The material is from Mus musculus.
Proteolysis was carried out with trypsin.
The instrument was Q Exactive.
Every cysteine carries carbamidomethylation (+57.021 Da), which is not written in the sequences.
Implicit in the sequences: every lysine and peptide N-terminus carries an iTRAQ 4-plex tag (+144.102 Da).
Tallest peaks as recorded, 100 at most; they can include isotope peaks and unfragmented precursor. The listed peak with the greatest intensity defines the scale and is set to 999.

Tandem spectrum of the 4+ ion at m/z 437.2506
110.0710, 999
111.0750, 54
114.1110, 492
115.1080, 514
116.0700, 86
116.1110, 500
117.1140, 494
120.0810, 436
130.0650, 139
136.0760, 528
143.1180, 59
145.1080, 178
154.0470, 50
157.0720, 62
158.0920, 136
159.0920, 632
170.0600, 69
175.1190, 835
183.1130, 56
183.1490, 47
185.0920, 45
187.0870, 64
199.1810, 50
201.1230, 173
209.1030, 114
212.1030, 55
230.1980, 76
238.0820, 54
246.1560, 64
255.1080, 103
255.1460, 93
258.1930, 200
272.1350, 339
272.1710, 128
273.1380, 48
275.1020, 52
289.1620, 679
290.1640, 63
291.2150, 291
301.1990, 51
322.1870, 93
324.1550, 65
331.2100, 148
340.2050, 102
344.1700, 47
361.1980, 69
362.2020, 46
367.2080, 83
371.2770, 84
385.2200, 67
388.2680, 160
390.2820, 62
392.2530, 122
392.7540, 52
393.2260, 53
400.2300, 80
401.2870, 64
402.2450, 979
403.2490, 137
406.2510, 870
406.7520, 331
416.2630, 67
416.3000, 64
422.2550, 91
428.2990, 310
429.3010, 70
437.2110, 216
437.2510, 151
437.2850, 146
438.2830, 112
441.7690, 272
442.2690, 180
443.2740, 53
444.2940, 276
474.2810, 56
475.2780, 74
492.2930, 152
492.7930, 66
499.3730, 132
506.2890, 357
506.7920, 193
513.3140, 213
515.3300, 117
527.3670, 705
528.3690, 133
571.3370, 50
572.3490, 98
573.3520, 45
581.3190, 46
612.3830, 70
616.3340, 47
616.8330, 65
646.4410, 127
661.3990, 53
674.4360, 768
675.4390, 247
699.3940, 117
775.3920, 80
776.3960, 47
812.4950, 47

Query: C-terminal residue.
R, arginine.

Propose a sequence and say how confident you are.
LIGVFHAEYGLLNR, probability 0.99

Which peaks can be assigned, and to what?
175.1190 [y1]; 289.1620 [y2]; 402.2450 [y3]; 515.3300 [y4]; 572.3490 [y5]; 258.1930 [b1]; 371.2770 [b2]; 428.2990 [b3]; 527.3670 [b4]; 674.4360 [b5]; 406.2510 [b6^2]; 441.7690 [b7^2]; 506.2890 [b8^2]; 616.3340 [b10^2]; 158.0920 [y1-NH3]; 272.1350 [y2-NH3]; 385.2200 [y3-NH3]; 230.1980 [a1]; 499.3730 [a4]; 646.4410 [a5]; 437.2510 [prec^4]; 209.1030 [internal HA]; 110.0710 [H immonium]; 120.0810 [F immonium]; 136.0760 [Y immonium]; 145.1080 [intact tag]; 114.1110 [reporter ion]; 115.1080 [reporter ion]; 116.1110 [reporter ion]; 117.1140 [reporter ion]; 111.0750 [H immonium+i]; 273.1380 [y2-NH3+i]; 290.1640 [y2+i]; 403.2490 [y3+i]; 406.7520 [b6^2+i]; 429.3010 [b3+i]; 442.2690 [b7^2+i]; 506.7920 [b8^2+i]; 528.3690 [b4+i]; 573.3520 [y5+i]; 616.8330 [b10^2+i]; 675.4390 [b5+i]

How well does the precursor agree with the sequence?
The m/z should be 437.2509 in theory, so the error is -0.8 ppm.